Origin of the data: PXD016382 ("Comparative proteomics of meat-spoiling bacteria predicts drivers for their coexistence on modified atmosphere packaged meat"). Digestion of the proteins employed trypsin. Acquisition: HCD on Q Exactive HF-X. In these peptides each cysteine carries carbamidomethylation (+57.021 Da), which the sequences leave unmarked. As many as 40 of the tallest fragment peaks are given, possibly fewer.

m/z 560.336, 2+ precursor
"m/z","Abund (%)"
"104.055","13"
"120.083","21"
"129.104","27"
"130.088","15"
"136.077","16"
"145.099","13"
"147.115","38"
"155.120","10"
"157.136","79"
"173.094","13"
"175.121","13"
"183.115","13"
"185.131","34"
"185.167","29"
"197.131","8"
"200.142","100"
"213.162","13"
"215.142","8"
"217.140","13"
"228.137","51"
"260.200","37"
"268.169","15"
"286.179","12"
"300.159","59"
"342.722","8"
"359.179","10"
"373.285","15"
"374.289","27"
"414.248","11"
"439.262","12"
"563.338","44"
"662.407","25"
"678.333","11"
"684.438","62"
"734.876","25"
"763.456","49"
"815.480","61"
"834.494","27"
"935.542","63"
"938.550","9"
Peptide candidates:
1. AITATVFQIR: 99%
Modified residues: none
Formula: C51H86N14O14
Theoretical neutral mass: 1118.6448 Da
Share of listed intensity explained: 35%
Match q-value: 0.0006
Observed mass: 1118.657 Da
Cleavage: one end was not made by the enzyme
Residues the ladder does not order: A1-I2, F7-I9
Identified fragments: 175.121 -> y1, 563.338 -> y4, 662.407 -> y5, 763.456 -> y6, 834.494 -> y7, 935.542 -> y8, 185.131 -> b2, 286.179 -> b3, 268.169 -> b3-H2O, 157.136 -> a2, 120.083 -> F immonium